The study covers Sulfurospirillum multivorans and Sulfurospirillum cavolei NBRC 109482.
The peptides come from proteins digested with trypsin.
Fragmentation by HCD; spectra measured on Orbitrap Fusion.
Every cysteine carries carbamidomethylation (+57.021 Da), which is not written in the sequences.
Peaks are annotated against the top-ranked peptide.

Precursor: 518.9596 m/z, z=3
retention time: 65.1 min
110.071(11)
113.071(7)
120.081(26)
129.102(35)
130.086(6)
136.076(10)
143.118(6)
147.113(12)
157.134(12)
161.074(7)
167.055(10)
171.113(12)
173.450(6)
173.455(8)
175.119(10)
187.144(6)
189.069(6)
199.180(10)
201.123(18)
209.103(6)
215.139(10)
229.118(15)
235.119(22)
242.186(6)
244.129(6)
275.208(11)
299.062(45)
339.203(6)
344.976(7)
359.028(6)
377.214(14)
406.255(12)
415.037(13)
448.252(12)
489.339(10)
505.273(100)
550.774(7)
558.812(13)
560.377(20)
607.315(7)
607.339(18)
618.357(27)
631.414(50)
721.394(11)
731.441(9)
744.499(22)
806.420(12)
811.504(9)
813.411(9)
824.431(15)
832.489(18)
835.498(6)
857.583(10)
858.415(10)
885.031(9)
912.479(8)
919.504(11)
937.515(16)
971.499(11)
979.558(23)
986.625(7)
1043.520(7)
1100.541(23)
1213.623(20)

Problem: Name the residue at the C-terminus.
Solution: Arginine, written R.

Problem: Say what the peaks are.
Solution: y1 (175.119), y3 (377.214), y4 (448.252), y5 (505.273), y6 (618.357), y7 (731.441), y8 (832.489), y9 (979.558), y10^2+ (558.812), y11^2+ (607.339), y13^2+ (721.394), b2 (229.118), b7 (824.431), b8 (937.515), b7-H2O (806.420), b8-H2O (919.504), a2 (201.123), int. TL-CO (187.144), int. TL (215.139), int. PH (235.119), Imm-H (110.071), Imm-F (120.081)

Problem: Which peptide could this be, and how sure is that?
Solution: IDLPHFTLIGATTR (confidence 99%)
Probable second peptide in the scan: IGMVSRPETIEIIAATLKK (4+), giving y1 (147.113), b2 (171.113), y2 (275.208), y4 (489.339), y5 (560.377), y6 (631.414), y7 (744.499), y8 (857.583), b9 (971.499), y9 (986.625), b11 (1213.623)